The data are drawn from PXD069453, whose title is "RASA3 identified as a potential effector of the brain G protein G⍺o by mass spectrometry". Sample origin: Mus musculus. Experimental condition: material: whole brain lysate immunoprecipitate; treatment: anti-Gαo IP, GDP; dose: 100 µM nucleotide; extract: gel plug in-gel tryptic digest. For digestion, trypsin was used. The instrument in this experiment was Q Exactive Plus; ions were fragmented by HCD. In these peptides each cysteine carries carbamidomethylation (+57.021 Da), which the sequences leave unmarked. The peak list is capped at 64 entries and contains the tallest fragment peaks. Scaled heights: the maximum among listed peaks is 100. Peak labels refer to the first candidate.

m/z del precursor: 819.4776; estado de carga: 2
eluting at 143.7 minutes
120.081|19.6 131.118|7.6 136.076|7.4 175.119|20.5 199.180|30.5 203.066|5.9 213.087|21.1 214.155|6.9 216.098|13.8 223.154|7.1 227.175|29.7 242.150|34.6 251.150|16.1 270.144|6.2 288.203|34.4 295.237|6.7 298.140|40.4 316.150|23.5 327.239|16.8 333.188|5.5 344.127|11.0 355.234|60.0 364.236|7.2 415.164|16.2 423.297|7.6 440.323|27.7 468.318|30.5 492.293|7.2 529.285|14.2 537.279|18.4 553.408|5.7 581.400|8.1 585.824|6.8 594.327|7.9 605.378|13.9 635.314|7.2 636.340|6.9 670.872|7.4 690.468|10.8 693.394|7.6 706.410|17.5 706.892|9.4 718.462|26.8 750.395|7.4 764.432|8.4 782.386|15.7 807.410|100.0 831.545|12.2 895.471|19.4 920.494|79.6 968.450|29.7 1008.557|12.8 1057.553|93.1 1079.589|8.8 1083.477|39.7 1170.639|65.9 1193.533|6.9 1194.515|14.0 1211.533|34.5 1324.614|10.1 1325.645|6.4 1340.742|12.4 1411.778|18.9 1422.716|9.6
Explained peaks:
y1 +R 175.119
y3 +AS 333.188
y5 +GF 537.279
y6 +V 636.340
y7 +N 750.395
y8 +G 807.410
y9 +L 920.494
y10 +H 1057.553
y10^2 529.285
y11 +L 1170.639
y11^2 585.824
y13 +GI 1340.742
y13^2 670.872
y14 +A 1411.778
b2 +IL 227.175
b4 +AG 355.234
b5 +I 468.318
b6 +L 581.400
b7 +H 718.462
b8 +L 831.545
a2 199.180
a4 327.239
a5 440.323
a6 553.408
a7 690.468
int LH-CO 223.154
int LAG 242.150
int LH 251.150
int ILH 364.236
imm F 120.081
Ranked matches:
1) ILAGILHLGNVGFASR 0.99
Modifications: none | Chemical formula: C75H124N22O19 | Theoretical neutral mass: 1636.9413 Da | Mass error: -0.4 ppm | Matched intensity: 62% | Source protein: Unconventional myosin-Va (Myo5a, Q99104)